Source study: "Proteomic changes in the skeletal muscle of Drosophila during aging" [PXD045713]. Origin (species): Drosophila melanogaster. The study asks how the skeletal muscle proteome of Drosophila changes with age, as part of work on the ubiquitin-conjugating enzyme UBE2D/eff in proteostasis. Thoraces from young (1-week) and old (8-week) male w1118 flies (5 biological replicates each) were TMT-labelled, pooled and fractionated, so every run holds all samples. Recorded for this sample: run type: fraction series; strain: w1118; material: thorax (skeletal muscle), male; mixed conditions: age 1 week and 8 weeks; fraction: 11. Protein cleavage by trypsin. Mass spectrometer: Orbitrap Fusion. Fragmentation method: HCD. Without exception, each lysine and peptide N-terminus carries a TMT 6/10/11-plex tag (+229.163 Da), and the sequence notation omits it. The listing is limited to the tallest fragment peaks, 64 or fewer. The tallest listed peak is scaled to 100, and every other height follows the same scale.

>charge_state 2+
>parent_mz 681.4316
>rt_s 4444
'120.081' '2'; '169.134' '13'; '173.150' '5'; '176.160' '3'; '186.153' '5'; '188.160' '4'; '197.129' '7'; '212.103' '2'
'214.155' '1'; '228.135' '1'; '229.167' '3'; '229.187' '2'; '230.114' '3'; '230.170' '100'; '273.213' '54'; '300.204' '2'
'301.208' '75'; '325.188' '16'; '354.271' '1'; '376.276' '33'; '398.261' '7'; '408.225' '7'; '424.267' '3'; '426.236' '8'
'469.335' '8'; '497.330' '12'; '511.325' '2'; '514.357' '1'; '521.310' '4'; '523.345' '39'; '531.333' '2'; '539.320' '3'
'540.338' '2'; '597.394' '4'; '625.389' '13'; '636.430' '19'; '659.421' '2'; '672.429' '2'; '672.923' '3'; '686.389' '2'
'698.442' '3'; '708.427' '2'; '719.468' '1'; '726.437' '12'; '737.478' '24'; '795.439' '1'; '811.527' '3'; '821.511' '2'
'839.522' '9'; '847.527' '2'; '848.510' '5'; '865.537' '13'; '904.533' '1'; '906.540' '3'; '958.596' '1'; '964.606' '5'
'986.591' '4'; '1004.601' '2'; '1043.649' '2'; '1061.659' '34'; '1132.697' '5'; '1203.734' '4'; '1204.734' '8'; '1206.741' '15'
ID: APVQTLFK 99%
Modifications: only the fixed ones
Formula: C59[13C]8H110N12[15N]2O15
Mass error: +0.2 ppm
Share of listed intensity explained: 87%
Protein: Hemolectin (Hml, Q9U5D0)
Measured neutral mass: 1360.849 Da
Residues the ladder does not order: none
Peaks accounted for:
376.276 y1
523.345 y2
636.430 y3
737.478 y4
865.537 y5
964.606 y6
1061.659 y7
531.333 y7 2+
301.208 b1
398.261 b2
497.330 b3
625.389 b4
726.437 b5
839.522 b6
986.591 b7
719.468 y4-H2O
847.527 y5-H2O
848.510 y5-NH3
424.267 y5-H2O 2+
1043.649 y7-H2O
708.427 b5-H2O
821.511 b6-H2O
273.213 a1
469.335 a3
597.394 a4
698.442 a5
811.527 a6
958.596 a7
672.429 prec-H2O 2+
672.923 prec-NH3 2+
169.134 int. PV-CO
197.129 int. PV
212.103 int. QT-H2O
228.135 int. VQ
230.114 int. QT
325.188 int. PVQ
426.236 int. PVQT
539.320 int. PVQTL
686.389 int. PVQTLF
120.081 imm(F)
230.170 whole tag